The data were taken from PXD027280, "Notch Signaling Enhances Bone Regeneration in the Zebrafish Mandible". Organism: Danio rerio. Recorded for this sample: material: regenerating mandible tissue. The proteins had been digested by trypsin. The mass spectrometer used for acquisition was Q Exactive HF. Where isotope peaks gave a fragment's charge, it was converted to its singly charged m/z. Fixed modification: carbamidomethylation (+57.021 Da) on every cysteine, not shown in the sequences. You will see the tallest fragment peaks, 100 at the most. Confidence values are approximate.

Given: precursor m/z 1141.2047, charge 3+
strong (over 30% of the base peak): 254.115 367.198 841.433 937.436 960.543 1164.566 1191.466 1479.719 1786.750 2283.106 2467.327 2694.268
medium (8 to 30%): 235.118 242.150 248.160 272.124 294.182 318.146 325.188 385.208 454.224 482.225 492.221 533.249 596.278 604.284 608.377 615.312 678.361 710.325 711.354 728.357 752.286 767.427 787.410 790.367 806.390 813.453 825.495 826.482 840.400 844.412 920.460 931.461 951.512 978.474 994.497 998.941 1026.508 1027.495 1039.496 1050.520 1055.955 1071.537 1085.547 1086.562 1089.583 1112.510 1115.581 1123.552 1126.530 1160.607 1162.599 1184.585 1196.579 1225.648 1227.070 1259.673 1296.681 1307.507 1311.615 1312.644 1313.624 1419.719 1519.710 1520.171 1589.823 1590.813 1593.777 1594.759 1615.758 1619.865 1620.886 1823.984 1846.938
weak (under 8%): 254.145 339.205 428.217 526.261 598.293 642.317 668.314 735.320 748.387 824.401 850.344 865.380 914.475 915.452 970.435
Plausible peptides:
- (+42.01)-AASISQQLEDLLNPLPHFVDPEDDQDEDTK - probable
Theoretical neutral mass: 3420.5845 Da
Intensity explained: 29%
Cleavages seen: 12 of 29
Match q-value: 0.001
From protein: Apoptosis-antagonizing transcription factor (aatf, F1R1W8)
Protein positions: 2-31
Protein's organism: Danio rerio
Neutral mass: 3420.592 Da
Matched peaks:
  1191.466 y10
  1786.750 y15
  254.115 b3-H2O
  2694.268 y23
  367.198 b4-H2O
  841.433 b8
  272.124 b3
  385.208 b4
  325.188 internal LNP
  728.357 b7
  998.941 y17(2+)
  1055.955 y18(2+)
  248.160 y2
  813.453 a8
  1112.510 y19(2+)
  454.224 b5-H2O
  850.344 y7
  735.320 y6